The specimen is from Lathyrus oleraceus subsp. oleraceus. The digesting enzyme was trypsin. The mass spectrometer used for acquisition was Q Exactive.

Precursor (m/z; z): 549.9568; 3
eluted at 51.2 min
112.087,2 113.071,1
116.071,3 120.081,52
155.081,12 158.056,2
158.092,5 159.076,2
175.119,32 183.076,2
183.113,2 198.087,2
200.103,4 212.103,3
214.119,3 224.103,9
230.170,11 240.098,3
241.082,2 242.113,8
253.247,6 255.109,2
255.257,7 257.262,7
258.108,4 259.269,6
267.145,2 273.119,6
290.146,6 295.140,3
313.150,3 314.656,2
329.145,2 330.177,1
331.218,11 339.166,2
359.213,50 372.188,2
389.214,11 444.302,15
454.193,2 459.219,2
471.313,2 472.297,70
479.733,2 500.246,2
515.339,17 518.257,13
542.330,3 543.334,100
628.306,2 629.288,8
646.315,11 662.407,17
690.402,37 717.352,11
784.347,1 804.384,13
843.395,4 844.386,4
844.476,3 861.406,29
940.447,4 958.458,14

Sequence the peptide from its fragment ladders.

Converting the precursor at m/z 549.9568 (3+) to neutral mass gives 1646.849 Da.

Here is the y series, read from the C-terminus and starting from water plus a proton (19.018):
y1 175.119: +156.101 = R
y2 290.146: +115.027 = D
y3 389.214: +99.068 = V
y4 518.257: +129.043 = E
y5 646.315: +128.058 = Q
y6 717.352: +71.037 = A
y7 804.384: +87.032 = S
y8 861.406: +57.022 = G
y9 958.458: +97.052 = P
End of the y ladder to MH+: 689.40 = an unassigned stretch

The b ions, taken from the N-terminus, build up from a proton (1.007):
b1 359.213: +358.206 = E with the terminal +229.16
b2 472.297: +113.084 = L/I
b3 543.334: +71.037 = A
b4 690.402: +147.068 = F
b6 844.476: +154.074 = maybe G + P; order not shown

Assigned peptide (+229.16)-ELAFPGSAQEVDR, theoretical mass 1646.847 Da. The mass differences alone cannot distinguish L from I.

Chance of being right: 0.99
Fragment annotation: 175.119 = y1; 290.146 = y2; 389.214 = y3; 518.257 = y4; 646.315 = y5; 717.352 = y6; 804.384 = y7; 861.406 = y8; 958.458 = y9; 479.733 = y9^2; 359.213 = b1; 472.297 = b2; 543.334 = b3; 690.402 = b4; 844.476 = b6; 158.092 = y1-NH3; 273.119 = y2-NH3; 372.188 = y3-NH3; 500.246 = y4-H2O; 628.306 = y5-H2O; 629.288 = y5-NH3; 314.656 = y5-H2O^2; 843.395 = y8-H2O; 844.386 = y8-NH3; 940.447 = y9-H2O; 331.218 = a1; 444.302 = a2; 515.339 = a3; 662.407 = a4; 155.081 = int. PG; 159.076 = int. SA; 200.103 = int. AQ; 224.103 = int. PGS-H2O; 240.098 = int. QE-H2O; 242.113 = int. PGS; 258.108 = int. QE; 313.150 = int. PGSA; 329.145 = int. AQE; 112.087 = imm. R-NH3; 120.081 = imm. F; 230.170 = cleaved tag